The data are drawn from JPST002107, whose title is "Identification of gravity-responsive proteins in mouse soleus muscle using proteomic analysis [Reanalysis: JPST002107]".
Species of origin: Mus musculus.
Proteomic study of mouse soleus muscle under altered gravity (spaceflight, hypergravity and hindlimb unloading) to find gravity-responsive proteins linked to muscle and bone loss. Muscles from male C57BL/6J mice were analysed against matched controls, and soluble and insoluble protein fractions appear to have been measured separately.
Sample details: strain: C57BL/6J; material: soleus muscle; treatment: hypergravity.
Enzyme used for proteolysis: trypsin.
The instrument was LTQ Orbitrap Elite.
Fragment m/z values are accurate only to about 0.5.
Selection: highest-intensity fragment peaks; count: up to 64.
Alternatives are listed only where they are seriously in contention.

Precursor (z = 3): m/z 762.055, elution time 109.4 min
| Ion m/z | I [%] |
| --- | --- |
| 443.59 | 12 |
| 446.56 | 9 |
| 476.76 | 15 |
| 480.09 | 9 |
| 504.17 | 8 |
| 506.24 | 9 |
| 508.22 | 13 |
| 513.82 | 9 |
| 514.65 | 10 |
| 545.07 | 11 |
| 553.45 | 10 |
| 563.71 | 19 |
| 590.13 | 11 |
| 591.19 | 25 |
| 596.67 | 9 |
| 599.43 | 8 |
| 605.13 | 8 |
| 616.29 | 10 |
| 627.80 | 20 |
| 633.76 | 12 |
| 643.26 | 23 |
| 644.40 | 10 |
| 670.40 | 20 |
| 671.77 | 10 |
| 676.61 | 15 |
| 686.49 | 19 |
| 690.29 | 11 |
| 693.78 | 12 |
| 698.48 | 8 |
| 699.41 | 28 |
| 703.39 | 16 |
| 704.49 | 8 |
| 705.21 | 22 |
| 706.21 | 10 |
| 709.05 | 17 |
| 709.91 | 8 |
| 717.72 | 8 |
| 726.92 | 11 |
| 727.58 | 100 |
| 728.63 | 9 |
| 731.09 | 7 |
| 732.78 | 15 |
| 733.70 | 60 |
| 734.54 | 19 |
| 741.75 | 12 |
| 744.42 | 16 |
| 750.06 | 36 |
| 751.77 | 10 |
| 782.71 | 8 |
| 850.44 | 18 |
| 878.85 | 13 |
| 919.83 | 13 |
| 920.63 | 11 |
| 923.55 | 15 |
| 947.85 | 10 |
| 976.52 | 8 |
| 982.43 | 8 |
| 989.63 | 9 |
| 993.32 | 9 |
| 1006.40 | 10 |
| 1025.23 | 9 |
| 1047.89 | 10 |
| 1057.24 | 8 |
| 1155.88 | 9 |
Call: [Carbamidomethyl]-IKVGDPAEDFGTFFSAVIDAK
Probability correct: 40%
Next best: IK[Carbamidomethyl]VGDPAEDFGTFFSAVIDAK (20%); IKVGD[Carbamidomethyl]PAEDFGTFFSAVIDAK (10%); IKVGDPAE[Carbamidomethyl]DFGTFFSAVIDAK (5%)
The doubt is over which residue is modified.
Neutral mass: 2283.143 Da
Fragment ions (best match): y8 at 850.44; y7 at 703.39; y6 at 616.29; y7 isotope at 704.49; b13++ at 717.72; b18++ at 976.52; b9 at 982.43